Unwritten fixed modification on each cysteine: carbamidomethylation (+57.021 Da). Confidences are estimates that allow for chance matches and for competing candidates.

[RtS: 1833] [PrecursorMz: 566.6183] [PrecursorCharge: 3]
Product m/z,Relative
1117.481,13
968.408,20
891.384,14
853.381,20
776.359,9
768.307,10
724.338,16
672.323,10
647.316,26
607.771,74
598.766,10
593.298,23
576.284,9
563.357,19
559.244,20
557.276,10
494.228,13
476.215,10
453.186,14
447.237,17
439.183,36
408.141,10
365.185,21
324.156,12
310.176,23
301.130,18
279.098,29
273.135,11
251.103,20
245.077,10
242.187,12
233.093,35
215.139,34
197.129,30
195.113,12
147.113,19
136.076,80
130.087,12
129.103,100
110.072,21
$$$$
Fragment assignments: 110.072 [imm H] | 129.103 [y1-H2O] | 130.087 [y1-NH3] | 136.076 [imm Y] | 147.113 [y1] | 195.113 [PP internal] | 215.139 [a2] | 242.187 [LK internal] | 245.077 [ED internal] | 273.135 [HY-CO internal] | 301.130 [HY internal] | 310.176 [y2] | 324.156 [PPE internal] | 439.183 [PPED internal] | 447.237 [y3] | 559.244 [y9²⁺] | 563.357 [b5-H2O] | 576.284 [y4] | 598.766 [y10-H2O²⁺] | 607.771 [y10²⁺] | 647.316 [y5] | 776.359 [y6] | 891.384 [y7] | 1117.481 [y9]
Candidate peptides: {"ELLKPPEDEAEHYK": "very strong, 99%"}
Theoretical neutral mass: 1696.8308 Da; Mass error: +1.3 ppm; Intensity explained: 68%; Species: Homo sapiens; Precursor neutral mass: 1696.833 Da

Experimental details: The material is from Homo sapiens. Ion dissociation was performed by HCD.